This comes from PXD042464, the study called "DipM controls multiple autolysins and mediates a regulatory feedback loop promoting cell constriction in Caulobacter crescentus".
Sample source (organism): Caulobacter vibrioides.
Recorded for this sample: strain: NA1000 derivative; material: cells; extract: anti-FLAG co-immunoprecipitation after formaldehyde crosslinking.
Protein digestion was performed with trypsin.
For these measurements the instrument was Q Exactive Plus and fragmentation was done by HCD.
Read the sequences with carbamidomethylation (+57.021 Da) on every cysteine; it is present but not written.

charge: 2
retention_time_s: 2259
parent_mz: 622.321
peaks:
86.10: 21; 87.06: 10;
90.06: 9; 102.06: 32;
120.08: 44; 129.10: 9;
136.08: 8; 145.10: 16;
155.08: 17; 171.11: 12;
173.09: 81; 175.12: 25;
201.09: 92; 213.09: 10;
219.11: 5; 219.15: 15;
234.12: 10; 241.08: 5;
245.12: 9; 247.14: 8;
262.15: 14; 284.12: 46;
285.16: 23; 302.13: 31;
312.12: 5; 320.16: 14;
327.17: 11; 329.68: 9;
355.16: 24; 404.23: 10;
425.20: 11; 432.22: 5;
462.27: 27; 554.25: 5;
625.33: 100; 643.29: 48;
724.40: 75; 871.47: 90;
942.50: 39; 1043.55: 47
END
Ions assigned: 86.10 -> imm. L/I; 102.06 -> imm. E; 120.08 -> imm. F; 136.08 -> imm. Y; 173.09 -> a2; 175.12 -> y1; 201.09 -> b2; 219.11 -> int(AF); 219.15 -> int(FV-28); 245.12 -> y2-17; 247.14 -> int(FV); 262.15 -> y2; 284.12 -> b3-18; 302.13 -> b3; 320.16 -> int(TAF); 355.16 -> b4-18; 462.27 -> y4; 625.33 -> y5; 724.40 -> y6; 871.47 -> y7; 942.50 -> y8; 1043.55 -> y9
Ranked matches:
1) AETAFVYSISR (secure)
PTMs: none
Monoisotopic mass: 1242.6245 Da
Cleavages seen: 8 of 10
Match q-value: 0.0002
Neutral mass: 1242.627 Da
Order taken from the database: A1-E2, S8-I9